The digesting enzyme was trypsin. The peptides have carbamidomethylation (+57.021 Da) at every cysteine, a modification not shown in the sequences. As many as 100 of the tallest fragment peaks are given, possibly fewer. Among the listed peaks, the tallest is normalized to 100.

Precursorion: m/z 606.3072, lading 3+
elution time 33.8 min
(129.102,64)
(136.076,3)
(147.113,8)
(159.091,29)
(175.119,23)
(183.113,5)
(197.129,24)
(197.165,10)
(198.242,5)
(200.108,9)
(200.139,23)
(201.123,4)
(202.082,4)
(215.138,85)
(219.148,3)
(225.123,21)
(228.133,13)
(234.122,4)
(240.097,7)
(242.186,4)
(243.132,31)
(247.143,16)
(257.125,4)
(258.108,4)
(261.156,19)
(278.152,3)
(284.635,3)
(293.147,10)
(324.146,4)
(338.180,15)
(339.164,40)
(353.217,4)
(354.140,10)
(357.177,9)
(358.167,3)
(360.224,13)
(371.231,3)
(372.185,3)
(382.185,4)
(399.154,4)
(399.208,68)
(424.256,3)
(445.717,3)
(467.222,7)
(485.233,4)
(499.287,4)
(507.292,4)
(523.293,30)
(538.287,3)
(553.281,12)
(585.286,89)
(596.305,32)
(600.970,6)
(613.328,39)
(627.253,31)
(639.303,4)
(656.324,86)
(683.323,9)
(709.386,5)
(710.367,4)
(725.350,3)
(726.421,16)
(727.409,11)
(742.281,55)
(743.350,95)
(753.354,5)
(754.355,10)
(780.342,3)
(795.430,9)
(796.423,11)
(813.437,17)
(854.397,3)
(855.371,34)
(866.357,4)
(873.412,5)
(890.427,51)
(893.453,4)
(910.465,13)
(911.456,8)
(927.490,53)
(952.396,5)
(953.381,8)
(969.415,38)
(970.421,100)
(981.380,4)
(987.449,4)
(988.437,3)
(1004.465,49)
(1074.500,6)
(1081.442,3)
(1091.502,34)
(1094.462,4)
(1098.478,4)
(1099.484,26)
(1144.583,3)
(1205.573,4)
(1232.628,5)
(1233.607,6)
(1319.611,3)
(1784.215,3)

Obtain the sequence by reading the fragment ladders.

The uncharged mass of the precursor at m/z 606.3072 (3+) is 1815.900 Da.

In the y series, reading runs from the C-terminus and begins at water plus a proton (19.018):
y1 175.119: +156.101 = R
y3 399.208: +224.089 = a gap that could be H + S
y4 585.286: +186.078 = W
y5 656.324: +71.038 = A
y6 743.350: +87.026 = S
y7 890.427: +147.077 = F
y8 1004.465: +114.038 = N
y9 1091.502: +87.037 = S
Spacing between the final y ion and MH+: 725.41 = an unread stretch

Reading from the N-terminal end, the b series starts at a proton (1.007):
b2 242.186: +241.179 = a gap that could be K + L/I
b3 371.231: +129.045 = E
b4 499.287: +128.056 = Q
b5 613.328: +114.041 = N
b6 726.421: +113.093 = L/I
b7 813.437: +87.016 = S
b8 927.490: +114.053 = N
b ion 1232.628: +305.138 = an unread stretch

Sequence with mass gaps: (241.179 Da)EQNLSNFSAW(224.089 Da)R. L stands for leucine or isoleucine, which have the same mass.

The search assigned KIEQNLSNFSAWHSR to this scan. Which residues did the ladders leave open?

The gap of 241.179 is KI, calculated 241.179.
The gap of 224.089 is HS, calculated 224.091.
Whole peptide: calculated 1815.902 Da, measured 1815.900.

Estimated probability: 0.99
Ion assignments:
743.350  y6
585.286  y4
656.324  y5
399.208  y3
927.490  b8
890.427  y7
1004.465  y8
613.328  b5
1091.502  y9
596.305  b5-NH3
159.091  immonium W
200.139  int(NL-CO)
175.119  y1
813.437  b7
726.421  b6
228.133  int(NL)
910.465  b8-NH3
796.423  b7-NH3
293.147  y4^2
795.430  b7-H2O
200.108  y3^2
240.097  int(EQ-H2O)
183.113  int(LS-H2O)
1232.628  b11
709.386  b6-NH3
382.185  y3-NH3
201.123  int(LS)
987.449  y8-NH3
258.108  int(EQ)
499.287  b4
485.233  int(IEQN)
242.186  b2
202.082  int(SN)
353.217  b3-H2O
324.146  int(WH)
639.303  y5-NH3
371.231  b3
725.350  y6-H2O
445.717  y7^2
372.185  y6^2
284.635  y4-NH3^2
Likely co-fragmented peptide: ELNIDCEYR, 2+, precursor 606.27. Ions: b2 243.132, y2 338.180, b3 357.177, y3 467.222, y4 627.253, y5 742.281, y6 855.371